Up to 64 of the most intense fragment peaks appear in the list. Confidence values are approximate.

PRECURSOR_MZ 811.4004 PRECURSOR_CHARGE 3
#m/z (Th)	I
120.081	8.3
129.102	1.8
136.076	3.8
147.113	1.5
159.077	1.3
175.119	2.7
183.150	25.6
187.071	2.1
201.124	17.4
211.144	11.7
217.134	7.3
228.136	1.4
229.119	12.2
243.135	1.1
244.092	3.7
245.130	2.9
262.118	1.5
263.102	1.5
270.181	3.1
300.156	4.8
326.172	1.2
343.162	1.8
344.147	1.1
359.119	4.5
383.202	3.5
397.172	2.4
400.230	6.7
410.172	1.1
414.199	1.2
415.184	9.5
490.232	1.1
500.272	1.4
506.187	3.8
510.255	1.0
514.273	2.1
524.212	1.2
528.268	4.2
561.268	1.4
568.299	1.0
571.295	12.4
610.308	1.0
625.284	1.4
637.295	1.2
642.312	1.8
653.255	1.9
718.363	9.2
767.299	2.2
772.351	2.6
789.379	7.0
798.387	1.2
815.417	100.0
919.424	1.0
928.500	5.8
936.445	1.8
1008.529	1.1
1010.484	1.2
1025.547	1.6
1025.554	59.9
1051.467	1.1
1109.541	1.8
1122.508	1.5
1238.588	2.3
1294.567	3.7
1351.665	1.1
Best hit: DLADLNFFDAGDIPLPFGNPQR, probability 99%
Modified residues: none; Chemical formula: C111H162N28O34; Explained intensity: 92%; Cleavages seen: 18 of 21; From protein: Agmatinase (speB, P70999); Residues: 65-86
Ions assigned: 120.081 [F immonium], 159.077 [int AD-CO], 175.119 [y1], 183.150 [int IP-CO], 187.071 [int AD], 201.124 [a2], 211.144 [int IP], 217.134 [int PF-CO], 228.136 [int LN], 229.119 [b2], 244.092 [int DAG], 245.130 [int PF], 262.118 [int NF], 263.102 [int FD], 300.156 [b3], 326.172 [int DIP], 343.162 [int DLN], 359.119 [int DAGD], 383.202 [y3-NH3], 397.172 [b4-H2O], 400.230 [y3], 410.172 [int FFD], 414.199 [int ADLN], 415.184 [b4], 490.232 [int DLNF], 500.272 [a5], 510.255 [b5-H2O], 514.273 [y4], 524.212 [int NFFD], 528.268 [b5], 571.295 [y5], 625.284 [b6-NH3], 642.312 [b6], 718.363 [y6], 772.351 [b7-NH3], 789.379 [b7], 798.387 [y7-NH3], 815.417 [y7], 919.424 [b8-NH3], 928.500 [y8], 936.445 [b8], 1008.529 [y9-NH3], 1025.554 [y9], 1051.467 [b9], 1122.508 [b10], 1294.567 [b12]

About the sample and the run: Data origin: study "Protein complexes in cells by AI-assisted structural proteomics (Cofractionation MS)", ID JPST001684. The sample is from Bacillus subtilis subsp. subtilis str. 168. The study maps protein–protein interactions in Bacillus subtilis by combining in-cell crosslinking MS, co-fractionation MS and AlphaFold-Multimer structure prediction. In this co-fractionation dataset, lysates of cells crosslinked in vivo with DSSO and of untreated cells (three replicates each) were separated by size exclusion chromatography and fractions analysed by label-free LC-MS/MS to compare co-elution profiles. Recorded for this sample: strain: 168. Digestion protease: trypsin. Recorded on Q Exactive.